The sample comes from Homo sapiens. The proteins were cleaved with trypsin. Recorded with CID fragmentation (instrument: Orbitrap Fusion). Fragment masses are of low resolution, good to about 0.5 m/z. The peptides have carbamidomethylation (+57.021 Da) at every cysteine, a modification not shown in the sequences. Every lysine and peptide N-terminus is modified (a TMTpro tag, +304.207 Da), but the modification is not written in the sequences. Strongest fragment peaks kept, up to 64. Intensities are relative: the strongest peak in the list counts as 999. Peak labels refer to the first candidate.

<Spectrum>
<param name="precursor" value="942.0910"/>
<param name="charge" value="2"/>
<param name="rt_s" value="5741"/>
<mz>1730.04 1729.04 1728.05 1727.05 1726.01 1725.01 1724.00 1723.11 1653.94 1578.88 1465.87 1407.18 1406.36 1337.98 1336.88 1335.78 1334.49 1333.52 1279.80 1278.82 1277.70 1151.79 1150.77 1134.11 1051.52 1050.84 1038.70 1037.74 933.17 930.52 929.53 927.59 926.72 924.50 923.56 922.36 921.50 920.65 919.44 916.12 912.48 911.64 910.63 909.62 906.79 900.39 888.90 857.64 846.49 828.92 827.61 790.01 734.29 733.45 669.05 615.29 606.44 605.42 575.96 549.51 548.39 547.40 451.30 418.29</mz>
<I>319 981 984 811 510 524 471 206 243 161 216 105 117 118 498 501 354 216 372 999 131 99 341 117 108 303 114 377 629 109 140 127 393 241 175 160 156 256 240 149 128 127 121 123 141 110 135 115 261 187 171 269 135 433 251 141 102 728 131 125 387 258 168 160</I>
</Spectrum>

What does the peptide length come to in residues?
It has 9 residues.

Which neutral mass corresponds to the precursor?
In daltons, 1882.167, from (m/z − 1.00728) × 2.

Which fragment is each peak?
418.29 is b1 | 451.30 is y1 | 547.40 is b2 | 548.39 is y2 | 549.51 is y2 M+1 | 575.96 is y5++ | 605.42 is y3 | 606.44 is y3 M+1 | 669.05 is y7++ | 733.45 is b4 | 734.29 is b4 M+1 | 846.49 is b5 | 933.17 is precursor-H2O++ | 1037.74 is y4 | 1038.70 is y4 M+1 | 1150.77 is y5 | 1151.79 is y5 M+1 | 1278.82 is b6 | 1279.80 is y6 | 1335.78 is b7 | 1336.88 is y7 | 1337.98 is y7 M+1 | 1465.87 is y8

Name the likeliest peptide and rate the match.
LEGELKGPK (0.99)

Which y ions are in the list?
y1, y2, y3, y4, y5, y6, y7 and y8.

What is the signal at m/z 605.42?
The annotation at m/z 605.42 is y3, which stands for the last 3 residues (GPK), charge 1+.

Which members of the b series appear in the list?
b1, b2, b4, b5, b6 and b7.

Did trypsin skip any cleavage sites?
1 altogether: after K6.